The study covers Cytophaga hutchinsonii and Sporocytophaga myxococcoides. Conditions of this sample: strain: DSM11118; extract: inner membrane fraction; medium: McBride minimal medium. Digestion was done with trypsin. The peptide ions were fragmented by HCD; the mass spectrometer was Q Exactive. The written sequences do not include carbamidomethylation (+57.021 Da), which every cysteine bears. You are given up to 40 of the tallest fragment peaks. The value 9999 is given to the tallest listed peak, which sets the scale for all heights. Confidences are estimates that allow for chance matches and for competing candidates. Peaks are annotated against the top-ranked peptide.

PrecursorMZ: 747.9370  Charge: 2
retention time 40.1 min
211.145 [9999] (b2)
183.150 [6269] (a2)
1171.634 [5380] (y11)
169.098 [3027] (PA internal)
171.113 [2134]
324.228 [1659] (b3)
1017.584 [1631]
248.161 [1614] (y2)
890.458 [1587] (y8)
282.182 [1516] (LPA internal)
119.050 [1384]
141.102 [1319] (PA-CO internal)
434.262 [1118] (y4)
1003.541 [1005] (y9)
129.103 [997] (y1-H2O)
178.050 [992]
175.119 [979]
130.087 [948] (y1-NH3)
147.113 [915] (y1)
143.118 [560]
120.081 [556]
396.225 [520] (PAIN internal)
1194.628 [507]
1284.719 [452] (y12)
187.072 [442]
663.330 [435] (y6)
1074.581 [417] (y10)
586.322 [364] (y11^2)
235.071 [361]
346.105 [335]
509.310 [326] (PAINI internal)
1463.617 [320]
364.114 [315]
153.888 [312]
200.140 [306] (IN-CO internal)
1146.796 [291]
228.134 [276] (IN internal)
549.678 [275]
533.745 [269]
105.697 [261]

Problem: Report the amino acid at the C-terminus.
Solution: That is lysine (K).

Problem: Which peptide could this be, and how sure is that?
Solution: LPLPAININDSVTK - 99%

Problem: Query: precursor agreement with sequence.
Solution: Against the calculated m/z of 747.9299, the error is +9.4 ppm.

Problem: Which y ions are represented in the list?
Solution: y1, y2, y4, y6, y8, y9, y10, y11 and y12.

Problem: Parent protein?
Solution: Adenosylhomocysteinase (ahcY, A0A098LAY2, Sporocytophaga myxococcoides), residues 176 to 189.